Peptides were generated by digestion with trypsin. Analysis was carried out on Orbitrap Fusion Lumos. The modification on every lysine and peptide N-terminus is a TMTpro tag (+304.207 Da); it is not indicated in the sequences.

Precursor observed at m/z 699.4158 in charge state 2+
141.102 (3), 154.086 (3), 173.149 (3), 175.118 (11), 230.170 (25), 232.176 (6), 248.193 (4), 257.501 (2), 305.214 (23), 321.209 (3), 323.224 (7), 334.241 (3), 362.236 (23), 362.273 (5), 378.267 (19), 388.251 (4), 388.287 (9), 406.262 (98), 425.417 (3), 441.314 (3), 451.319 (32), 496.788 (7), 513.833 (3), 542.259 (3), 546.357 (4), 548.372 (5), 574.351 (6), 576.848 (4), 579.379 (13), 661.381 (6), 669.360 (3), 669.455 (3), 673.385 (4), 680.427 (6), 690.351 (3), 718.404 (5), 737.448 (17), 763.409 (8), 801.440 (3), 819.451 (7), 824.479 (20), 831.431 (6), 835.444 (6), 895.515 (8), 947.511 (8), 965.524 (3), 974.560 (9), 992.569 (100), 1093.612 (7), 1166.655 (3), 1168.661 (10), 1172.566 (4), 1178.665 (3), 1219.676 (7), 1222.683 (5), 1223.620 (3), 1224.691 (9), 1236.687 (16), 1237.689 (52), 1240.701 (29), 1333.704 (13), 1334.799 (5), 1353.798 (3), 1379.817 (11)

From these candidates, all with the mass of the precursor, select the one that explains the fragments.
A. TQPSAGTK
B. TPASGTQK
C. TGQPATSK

Candidate B.

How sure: near certain
Peak labels:
305.214,whole tag
378.267,a1
406.262,b1
451.319,y1
496.788,y7++
542.259,int. PASGTQ
546.357,a3
574.351,b3
579.379,y2
661.381,b4
680.427,y3
718.404,b5
737.448,y4
801.440,b6-H2O
819.451,b6
824.479,y5
895.515,y6
947.511,b7
974.560,y7-H2O
992.569,y7